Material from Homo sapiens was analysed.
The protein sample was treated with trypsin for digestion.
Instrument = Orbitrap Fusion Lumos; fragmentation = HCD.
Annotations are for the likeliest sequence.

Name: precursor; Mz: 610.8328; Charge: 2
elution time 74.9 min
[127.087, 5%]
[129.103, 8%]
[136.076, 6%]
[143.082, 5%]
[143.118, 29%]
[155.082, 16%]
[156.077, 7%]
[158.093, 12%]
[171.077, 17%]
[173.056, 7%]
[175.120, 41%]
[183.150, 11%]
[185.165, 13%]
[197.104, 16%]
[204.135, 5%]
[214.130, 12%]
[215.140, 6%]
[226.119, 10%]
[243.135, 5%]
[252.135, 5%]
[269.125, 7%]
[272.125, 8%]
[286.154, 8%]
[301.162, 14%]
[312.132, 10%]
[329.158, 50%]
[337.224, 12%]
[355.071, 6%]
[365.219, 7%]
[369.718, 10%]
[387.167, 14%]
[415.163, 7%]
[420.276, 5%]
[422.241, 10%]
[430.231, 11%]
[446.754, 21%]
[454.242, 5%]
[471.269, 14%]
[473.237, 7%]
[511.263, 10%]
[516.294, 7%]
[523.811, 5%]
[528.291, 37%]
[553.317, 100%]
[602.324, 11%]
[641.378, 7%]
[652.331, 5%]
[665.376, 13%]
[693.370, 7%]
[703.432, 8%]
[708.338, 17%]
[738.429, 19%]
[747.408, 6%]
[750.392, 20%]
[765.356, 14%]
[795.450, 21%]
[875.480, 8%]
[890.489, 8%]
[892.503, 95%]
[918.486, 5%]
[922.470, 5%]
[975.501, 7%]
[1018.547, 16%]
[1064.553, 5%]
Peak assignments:
m/z 127.087: internal-PG-28
m/z 155.082: internal-PG
m/z 158.093: y1-17
m/z 173.056: b2
m/z 175.120: y1
m/z 214.130: internal-GR
m/z 226.119: internal-GPA
m/z 252.135: internal-PGP
m/z 286.154: y3-17
m/z 301.162: a3
m/z 312.132: b3-17
m/z 329.158: b3
m/z 365.219: internal-PGPI
m/z 369.718: y8^2
m/z 422.241: internal-PGPIG
m/z 446.754: y10^2
m/z 454.242: y5-17
m/z 471.269: y5
m/z 511.263: y6-17
m/z 516.294: y11-17^2
m/z 528.291: y6
m/z 553.317: y12^2
m/z 641.378: y7
m/z 665.376: a7
m/z 693.370: b7
m/z 738.429: y8
m/z 750.392: b8
m/z 795.450: y9
m/z 875.480: y10-17
m/z 890.489: a10
m/z 892.503: y10
m/z 918.486: b10
m/z 975.501: b11
Peptide call: DGRPGPIGPAGAR (confident, 99%)
PTMs: none
Molecular formula: C51H85N19O16
Calculated mass: 1219.6422 Da
Mass error: +7.3 ppm
Explained intensity: 68%
Protein: Collagen alpha-2(I) chain (COL1A2, P08123)
Position in protein: 474-486
Protein's organism: Homo sapiens